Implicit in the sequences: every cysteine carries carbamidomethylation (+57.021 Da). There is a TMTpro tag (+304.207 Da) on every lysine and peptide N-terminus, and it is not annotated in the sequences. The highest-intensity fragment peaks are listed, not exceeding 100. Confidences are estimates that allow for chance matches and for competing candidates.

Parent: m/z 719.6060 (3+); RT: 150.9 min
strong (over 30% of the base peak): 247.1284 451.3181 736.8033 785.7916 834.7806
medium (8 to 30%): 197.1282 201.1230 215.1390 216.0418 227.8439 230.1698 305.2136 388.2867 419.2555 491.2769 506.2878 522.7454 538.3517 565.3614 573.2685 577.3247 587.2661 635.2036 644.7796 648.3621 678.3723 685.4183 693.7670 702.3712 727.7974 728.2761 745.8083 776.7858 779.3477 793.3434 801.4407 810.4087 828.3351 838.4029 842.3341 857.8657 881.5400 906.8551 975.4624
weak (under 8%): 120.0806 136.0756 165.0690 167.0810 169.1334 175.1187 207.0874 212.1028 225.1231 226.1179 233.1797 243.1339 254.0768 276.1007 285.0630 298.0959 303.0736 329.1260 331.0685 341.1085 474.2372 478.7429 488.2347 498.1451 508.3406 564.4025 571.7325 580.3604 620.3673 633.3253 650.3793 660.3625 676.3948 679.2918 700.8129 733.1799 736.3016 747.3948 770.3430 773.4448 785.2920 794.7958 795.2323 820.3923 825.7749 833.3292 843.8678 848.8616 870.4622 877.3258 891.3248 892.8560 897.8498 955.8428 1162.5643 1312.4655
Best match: NSATCHS[Phospho]EDS[Phospho]DLEID
Certainty: almost certain, 99%
Chemical formula: C73[13C]7H128N20[15N]2O41P2S
Precursor error: -0.8 ppm
From protein: Phosducin-like protein (PDCL, Q13371)
Observed mass: 2155.796 Da
Order taken from the database: E8-D9, S10-D11, I14-D15
Fragment assignments:
y2 +ID 247.1284
b1 +N 419.2555
b2 +S 506.2878
b3 +A 577.3247
b4 +T 678.3723
b5 +C 838.4029
b6 +H 975.4624
b6++ 488.2347
b7++ +S[Phospho] 571.7325
b9++ +ED 693.7670
b11++ +S[Phospho]D 834.7806
b12++ +L 891.3248
b13++ +E 955.8428
b4-H2O 660.3625
b5-H2O 820.3923
b7-H3PO4++ 522.7454
b8-H3PO4++ 587.2661
b9-H3PO4++ 644.7796
b10-H3PO4++ 728.2761
b11-H3PO4++ 785.7916
b11-H2O++ 825.7749
b12-H3PO4++ 842.3341
b13-H3PO4++ 906.8551
a4 650.3793
a5 810.4087
tag ion 305.2136

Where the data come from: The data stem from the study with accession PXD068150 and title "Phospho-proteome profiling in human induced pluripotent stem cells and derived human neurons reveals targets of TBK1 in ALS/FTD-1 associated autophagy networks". Organism(s): Homo sapiens. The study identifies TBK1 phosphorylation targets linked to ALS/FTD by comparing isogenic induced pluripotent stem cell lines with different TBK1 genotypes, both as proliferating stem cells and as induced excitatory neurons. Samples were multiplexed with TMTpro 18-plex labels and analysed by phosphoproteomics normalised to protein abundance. Proteolysis was carried out with trypsin. Acquired with HCD fragmentation.